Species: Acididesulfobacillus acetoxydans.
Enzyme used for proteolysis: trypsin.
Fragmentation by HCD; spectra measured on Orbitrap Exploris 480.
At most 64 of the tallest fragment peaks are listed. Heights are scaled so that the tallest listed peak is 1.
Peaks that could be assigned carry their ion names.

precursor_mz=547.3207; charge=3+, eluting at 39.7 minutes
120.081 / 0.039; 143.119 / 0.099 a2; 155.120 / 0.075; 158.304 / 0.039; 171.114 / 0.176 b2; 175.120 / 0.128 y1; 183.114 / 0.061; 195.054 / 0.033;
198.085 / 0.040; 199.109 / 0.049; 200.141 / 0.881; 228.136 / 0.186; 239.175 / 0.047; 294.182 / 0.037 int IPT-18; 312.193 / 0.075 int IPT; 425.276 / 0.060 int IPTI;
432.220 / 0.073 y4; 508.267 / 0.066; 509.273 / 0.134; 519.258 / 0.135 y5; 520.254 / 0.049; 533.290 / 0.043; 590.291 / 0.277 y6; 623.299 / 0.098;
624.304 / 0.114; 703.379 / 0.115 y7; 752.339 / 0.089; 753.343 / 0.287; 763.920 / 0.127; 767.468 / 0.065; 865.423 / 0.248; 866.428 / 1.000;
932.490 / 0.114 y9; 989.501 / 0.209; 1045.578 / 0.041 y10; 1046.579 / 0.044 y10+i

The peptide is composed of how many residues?
16 residues.

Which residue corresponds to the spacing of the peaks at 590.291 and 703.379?
Subtraction gives 113.088, which matches the residue mass of leucine or isoleucine (L/I) (113.084).

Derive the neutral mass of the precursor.
Applying (m/z − 1.00728) × 3 yields 1638.940 Da.

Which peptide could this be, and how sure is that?
- AVIPTIITQIASGAER - almost certain
Apparently also in the isolation window: NILEDFWR, charge 2, m/z 546.78; its peaks: b2 = 228.136, y3 = 508.267, y4 = 623.299, y5 = 752.339, y6 = 865.423